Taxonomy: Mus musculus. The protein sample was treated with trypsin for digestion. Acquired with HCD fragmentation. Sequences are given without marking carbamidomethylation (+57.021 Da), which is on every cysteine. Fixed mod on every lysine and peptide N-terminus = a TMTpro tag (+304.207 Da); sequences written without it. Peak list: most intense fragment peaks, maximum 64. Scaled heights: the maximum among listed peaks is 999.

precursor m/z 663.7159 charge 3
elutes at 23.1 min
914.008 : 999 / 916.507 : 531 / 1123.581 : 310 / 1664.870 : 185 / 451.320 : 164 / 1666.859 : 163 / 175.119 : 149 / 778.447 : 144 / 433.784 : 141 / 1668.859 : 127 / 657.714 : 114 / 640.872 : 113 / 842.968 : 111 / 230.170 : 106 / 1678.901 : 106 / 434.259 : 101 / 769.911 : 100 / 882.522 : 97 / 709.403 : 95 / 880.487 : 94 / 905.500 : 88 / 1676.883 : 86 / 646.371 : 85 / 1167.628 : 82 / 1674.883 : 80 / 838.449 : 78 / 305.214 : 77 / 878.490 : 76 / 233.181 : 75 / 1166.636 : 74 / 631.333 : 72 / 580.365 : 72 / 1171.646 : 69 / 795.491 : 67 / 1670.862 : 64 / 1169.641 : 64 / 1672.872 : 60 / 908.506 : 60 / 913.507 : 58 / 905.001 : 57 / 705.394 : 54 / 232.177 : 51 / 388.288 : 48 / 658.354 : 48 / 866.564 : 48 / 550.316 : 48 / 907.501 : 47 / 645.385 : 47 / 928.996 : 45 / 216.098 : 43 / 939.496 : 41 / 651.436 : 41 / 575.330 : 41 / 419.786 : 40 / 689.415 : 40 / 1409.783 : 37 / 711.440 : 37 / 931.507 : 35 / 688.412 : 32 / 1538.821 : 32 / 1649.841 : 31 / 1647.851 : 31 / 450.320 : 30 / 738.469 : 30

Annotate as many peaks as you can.
- intact tag, 305.214
- b(2)(2+), 433.784
- b(1), 434.259
- y(1), 451.320
- y(2), 580.365
- b(6)(2+), 640.872
- parent-H2O(3+), 657.714
- b(7)(2+), 705.394
- y(3), 709.403
- b(8)(2+), 769.911
- y(8)(2+), 778.447
- y(4), 838.449
- b(2), 866.564
- y(5), 939.496
- y(7), 1123.581
- b(7), 1409.783
- b(8), 1538.821

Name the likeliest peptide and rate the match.
EKPSTEEEK, probability 99%

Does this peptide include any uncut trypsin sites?
None present.

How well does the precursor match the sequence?
The calculated m/z is 663.7155, so the error is +0.6 ppm.

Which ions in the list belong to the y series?
y1, y2, y3, y4, y5, y7 and y8.